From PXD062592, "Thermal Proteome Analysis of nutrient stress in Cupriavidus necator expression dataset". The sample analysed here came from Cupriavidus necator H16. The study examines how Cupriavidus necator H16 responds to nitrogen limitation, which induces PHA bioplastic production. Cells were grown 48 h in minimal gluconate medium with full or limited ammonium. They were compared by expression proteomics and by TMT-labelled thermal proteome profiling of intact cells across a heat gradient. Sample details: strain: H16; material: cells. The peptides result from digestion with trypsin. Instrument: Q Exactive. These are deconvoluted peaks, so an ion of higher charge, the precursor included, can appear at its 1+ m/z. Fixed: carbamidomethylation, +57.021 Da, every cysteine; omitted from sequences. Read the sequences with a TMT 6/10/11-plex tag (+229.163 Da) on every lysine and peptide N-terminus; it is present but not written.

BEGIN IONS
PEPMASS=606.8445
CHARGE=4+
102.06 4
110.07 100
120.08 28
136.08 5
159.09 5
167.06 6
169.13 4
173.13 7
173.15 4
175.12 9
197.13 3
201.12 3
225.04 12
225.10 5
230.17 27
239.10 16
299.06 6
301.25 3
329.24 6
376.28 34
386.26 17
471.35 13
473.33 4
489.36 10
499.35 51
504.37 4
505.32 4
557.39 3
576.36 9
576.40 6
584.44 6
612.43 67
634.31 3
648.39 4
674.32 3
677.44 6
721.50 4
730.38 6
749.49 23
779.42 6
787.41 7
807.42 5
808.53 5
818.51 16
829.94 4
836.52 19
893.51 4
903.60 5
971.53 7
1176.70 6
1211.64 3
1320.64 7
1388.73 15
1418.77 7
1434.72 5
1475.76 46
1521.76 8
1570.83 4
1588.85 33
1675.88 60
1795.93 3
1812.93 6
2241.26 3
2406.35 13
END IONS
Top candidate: unidentified
Precursor neutral mass: 2423.349 Da